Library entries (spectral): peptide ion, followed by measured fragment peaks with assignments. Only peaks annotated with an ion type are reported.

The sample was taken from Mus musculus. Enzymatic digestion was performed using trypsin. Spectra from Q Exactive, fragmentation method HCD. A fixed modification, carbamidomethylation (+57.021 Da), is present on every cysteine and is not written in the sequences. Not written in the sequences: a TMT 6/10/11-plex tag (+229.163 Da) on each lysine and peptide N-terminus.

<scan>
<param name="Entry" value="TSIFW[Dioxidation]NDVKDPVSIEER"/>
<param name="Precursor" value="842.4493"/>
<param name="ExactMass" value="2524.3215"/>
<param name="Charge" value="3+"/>
<mz>102.056 112.087 120.081 157.108 158.093 169.134 173.129 175.119 197.129 201.124 230.171 241.082 259.093 266.150 284.160 287.136 303.224 304.162 331.218 366.145 390.255 400.241 418.250 473.293 503.340 513.324 531.335 572.362 633.322 650.409 651.369 678.402 687.384 700.901 791.440 791.938 811.434 812.423 829.443 840.441 848.952 849.453 896.474 915.960 944.470 981.519 982.024 1125.543 1224.608</mz>
<intensity>35 60 99 27 103 64 51 461 47 47 940 37 30 56 56 64 113 477 149 27 62 40 232 110 101 45 216 198 51 28 28 103 27 155 43 61 87 49 999 46 314 403 38 27 37 34 66 142 33</intensity>
<label>"immonium E" "immonium R-NH3" "immonium F" "y1-H2O" "y1-NH3" "PV-CO internal" "SI-CO internal" "y1" "PV internal" "SI internal" "intact tag" "EE-H2O internal" "EE internal" "PVS-H2O internal" "PVS internal" "y2-NH3" "a1" "y2" "b1" "FW[Dioxidation] internal" "a2" "b2-H2O" "b2" "KD internal" "a3" "b3-H2O" "b3" "DVK internal" "y5" "a4" "y9^2+" "b4" "DVKD internal" "y10^2+" "b9^2+" "b9^2+ M+1" "y7-H2O" "y7-NH3" "y7" "b10-NH3^2+" "b10^2+" "b10^2+ M+1" "b5" "y13-NH3^2+" "y8" "b13-H2O^2+" "b13-NH3^2+" "b7" "b8"</label>
</scan>
Estimated confidence: 90%